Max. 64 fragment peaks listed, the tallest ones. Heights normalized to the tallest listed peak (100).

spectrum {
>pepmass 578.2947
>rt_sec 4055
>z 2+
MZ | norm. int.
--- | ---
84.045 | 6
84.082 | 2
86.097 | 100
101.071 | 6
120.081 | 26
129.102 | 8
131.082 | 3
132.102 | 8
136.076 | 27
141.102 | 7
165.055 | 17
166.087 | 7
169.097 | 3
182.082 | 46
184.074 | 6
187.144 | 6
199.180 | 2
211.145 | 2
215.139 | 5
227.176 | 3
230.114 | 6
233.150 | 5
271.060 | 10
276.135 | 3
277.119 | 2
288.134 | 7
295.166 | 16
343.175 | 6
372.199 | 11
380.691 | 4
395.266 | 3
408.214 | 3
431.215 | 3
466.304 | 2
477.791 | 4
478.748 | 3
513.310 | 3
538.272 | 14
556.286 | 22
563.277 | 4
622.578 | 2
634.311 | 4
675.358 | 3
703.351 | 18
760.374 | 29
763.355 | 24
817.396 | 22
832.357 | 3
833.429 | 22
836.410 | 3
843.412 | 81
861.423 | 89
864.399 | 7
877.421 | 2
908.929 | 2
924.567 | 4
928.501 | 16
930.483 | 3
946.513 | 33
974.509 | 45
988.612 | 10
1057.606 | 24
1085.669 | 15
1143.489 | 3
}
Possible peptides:
- RTNPSFGTLY [99%]
Modifications: none; Chemical formula: C52H78N14O16; Calculated monoisotopic mass: 1154.5720 Da; Cleavages seen: 6 of 9; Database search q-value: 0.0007; Source protein: Mucin-16 (MUC16, Q8WXI7); Position in protein: 225-234; Order not shown by the fragments: R1-N3, P4-S5
Identified fragments:
182.082  y_1
295.166  y_2
372.199  b_3
556.286  b_5
703.351  b_6
760.374  b_7
380.691  b_7++
861.423  b_8
431.215  b_8++
974.509  b_9
538.272  b_5-H2O
343.175  b_6-H2O++
843.412  b_8-H2O
478.748  b_9-H2O++
675.358  a_6
833.429  a_8
946.513  a_9
187.144  int TL-CO
215.139  int TL
86.097  immonium L/I
120.081  immonium F
136.076  immonium Y

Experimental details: Source organism: Homo sapiens. Experimental condition: material: ovarian tumor tissue; clinical group: high-grade serous ovarian carcinoma; extract: MHC class I immunoprecipitated peptides (W6/32). Sample preparation did not include digestion with a protease. The instrument used was Q Exactive HF.